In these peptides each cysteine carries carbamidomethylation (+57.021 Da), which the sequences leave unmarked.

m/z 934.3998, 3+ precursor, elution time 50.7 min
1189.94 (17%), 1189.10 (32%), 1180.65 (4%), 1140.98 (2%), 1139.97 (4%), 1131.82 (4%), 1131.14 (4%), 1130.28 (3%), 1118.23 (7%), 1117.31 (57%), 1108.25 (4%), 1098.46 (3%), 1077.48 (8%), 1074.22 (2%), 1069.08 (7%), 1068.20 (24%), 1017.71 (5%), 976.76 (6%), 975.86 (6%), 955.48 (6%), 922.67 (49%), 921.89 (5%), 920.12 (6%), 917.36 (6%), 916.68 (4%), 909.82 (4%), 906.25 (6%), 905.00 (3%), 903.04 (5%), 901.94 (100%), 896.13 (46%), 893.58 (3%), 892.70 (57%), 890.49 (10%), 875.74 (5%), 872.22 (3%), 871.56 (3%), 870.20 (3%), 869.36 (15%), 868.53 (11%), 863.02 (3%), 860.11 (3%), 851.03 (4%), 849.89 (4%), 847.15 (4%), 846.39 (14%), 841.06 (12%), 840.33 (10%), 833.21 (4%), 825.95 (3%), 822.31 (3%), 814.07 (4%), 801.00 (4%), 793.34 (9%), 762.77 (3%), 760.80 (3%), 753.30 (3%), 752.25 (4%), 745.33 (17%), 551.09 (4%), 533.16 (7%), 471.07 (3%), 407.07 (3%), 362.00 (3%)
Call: S(ph)PCGSPGQS(ph)PPTGYSILSPAHFSGPR
Certainty: likely
Other possibilities: SPCGS(ph)PGQS(ph)PPTGYSILSPAHFSGPR (long shot)
Annotated peaks under the best match:
1189.94 (17%) (?), 1189.10 (32%) (y23++), 1180.65 (4%) (?), 1140.98 (2%) (?), 1139.97 (4%) (?), 1131.82 (4%) (?), 1131.14 (4%) (?), 1130.28 (3%) (?), 1118.23 (7%) (?), 1117.31 (57%) (y21++), 1108.25 (4%) (?), 1098.46 (3%) (?), 1077.48 (8%) (?), 1074.22 (2%) (?), 1069.08 (7%) (?), 1068.20 (24%) (y21-H3PO4++ or y20++), 1017.71 (5%) (?), 976.76 (6%) (?), 975.86 (6%) (?), 955.48 (6%) (y9), 922.67 (49%) (?), 921.89 (5%) (?), 920.12 (6%) (?), 917.36 (6%) (?), 916.68 (4%) (?), 909.82 (4%) (?), 906.25 (6%) (?), 905.00 (3%) (?), 903.04 (5%) (?), 901.94 (100%) (p-H3PO4+++), 896.13 (46%) (?), 893.58 (3%) (?), 892.70 (57%) (y17++), 890.49 (10%) (?), 875.74 (5%) (?), 872.22 (3%) (?), 871.56 (3%) (?), 870.20 (3%) (?), 869.36 (15%) (?), 868.53 (11%) (y8), 863.02 (3%) (?), 860.11 (3%) (?), 851.03 (4%) (?), 849.89 (4%) (?), 847.15 (4%) (?), 846.39 (14%) (y24+++ or y25-H3PO4+++), 841.06 (12%) (?), 840.33 (10%) (?), 833.21 (4%) (?), 825.95 (3%) (?), 822.31 (3%) (?), 814.07 (4%) (?), 801.00 (4%) (?), 793.34 (9%) (y23+++), 762.77 (3%) (?), 760.80 (3%) (?), 753.30 (3%) (?), 752.25 (4%) (?), 745.33 (17%) (y14++ or y21+++), 551.09 (4%) (b5-H2O), 533.16 (7%) (?), 471.07 (3%) (?), 407.07 (3%) (b3-H2O), 362.00 (3%) (?)

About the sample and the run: Taxon: Mus musculus. Conditions of this sample: run type: fraction series; material: testis; extract: phosphopeptides, SCX-IMAC enrichment; fraction: 4. The protease used was trypsin. MS instrument: LTQ Orbitrap | fragmentation: CID. Fragment m/z values are accurate only to about 0.5.